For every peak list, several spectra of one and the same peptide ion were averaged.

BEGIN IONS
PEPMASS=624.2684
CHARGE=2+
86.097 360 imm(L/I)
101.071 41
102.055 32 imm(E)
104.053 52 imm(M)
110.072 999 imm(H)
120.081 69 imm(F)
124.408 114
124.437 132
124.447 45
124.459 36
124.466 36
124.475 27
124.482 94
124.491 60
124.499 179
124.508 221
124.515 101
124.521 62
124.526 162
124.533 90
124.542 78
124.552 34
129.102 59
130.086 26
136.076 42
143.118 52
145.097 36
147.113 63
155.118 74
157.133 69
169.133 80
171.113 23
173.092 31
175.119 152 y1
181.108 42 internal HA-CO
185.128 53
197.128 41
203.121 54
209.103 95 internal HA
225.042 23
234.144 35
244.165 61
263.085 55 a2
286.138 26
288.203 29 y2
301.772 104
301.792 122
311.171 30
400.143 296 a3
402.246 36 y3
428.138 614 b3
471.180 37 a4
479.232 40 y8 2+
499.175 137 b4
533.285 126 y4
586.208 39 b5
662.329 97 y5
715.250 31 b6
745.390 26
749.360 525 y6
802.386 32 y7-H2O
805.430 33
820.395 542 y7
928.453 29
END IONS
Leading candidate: C[Pyro-carbamidomethyl]FHASEMNLR, probability 0.99
Cleavages seen: 8 of 9 | Order not fixed by the main ion series: C1-F2

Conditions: organism=Escherichia coli. Frag. method: HCD.